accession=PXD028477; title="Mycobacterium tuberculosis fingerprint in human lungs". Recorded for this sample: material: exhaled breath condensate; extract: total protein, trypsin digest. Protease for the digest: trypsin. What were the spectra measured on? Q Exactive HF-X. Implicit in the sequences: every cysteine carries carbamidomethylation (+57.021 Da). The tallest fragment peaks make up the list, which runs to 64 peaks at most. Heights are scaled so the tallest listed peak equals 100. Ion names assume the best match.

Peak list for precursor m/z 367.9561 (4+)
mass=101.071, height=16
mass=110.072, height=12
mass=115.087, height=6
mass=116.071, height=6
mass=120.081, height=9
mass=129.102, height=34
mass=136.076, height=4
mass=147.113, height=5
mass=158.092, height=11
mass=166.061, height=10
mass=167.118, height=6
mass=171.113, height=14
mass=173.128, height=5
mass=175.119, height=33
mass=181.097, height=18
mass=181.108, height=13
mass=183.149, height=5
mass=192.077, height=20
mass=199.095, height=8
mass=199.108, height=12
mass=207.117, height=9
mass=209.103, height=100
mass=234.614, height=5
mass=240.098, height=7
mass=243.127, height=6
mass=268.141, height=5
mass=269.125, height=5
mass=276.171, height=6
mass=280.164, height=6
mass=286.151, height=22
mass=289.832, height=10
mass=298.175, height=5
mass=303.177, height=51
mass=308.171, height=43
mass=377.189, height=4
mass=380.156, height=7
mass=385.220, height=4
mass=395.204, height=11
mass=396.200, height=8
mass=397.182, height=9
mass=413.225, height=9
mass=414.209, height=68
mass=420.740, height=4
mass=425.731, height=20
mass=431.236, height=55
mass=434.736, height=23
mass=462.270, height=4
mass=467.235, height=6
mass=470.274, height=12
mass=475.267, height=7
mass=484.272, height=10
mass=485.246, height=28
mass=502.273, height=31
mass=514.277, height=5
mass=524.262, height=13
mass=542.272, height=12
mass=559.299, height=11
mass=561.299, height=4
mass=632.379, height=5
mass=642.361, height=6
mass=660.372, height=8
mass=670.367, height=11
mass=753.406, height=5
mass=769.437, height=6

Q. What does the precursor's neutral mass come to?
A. Neutral mass: 1467.795 Da; formula: (m/z − 1.00728) × 4.

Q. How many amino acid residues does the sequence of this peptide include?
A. Peptide length = 13 residues.

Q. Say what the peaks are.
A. y1 (175.119), y2 (303.177), y3 (431.236), y4 (502.273), b2 (209.103), b3 (308.171), b4 (395.204), b5 (542.272), b6 (670.367), b8^2 (434.736), b9^2 (484.272), y1-NH3 (158.092), y2-NH3 (286.151), y3-H2O (413.225), y3-NH3 (414.209), y4-NH3 (485.246), y4-NH3^2 (243.127), b4-H2O (377.189), b5-H2O (524.262), b8-H2O^2 (425.731), b9-H2O^2 (475.267), a2 (181.108), a5 (514.277), int. VA (171.113), int. PT-H2O (181.097), int. PT (199.108), int. FK (276.171), int. PTV-H2O (280.164), int. PTV (298.175), int. VSFK (462.270), Imm-Q (101.071), Imm-H (110.072), Imm-F (120.081)

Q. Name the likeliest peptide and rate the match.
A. AHVSFKPTVAQQR
Chance of being right: 0.99

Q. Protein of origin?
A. Inter-alpha-trypsin inhibitor heavy chain H2 (ITIH2, P19823, Homo sapiens), residues 247 to 259.

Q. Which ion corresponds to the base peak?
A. The signal at m/z 209.103 corresponds to b2, namely the first 2 residues (AH), charge 1+.

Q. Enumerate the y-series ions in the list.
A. y1, y2, y3 and y4.

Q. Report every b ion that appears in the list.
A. b2, b3, b4, b5, b6, b8 and b9.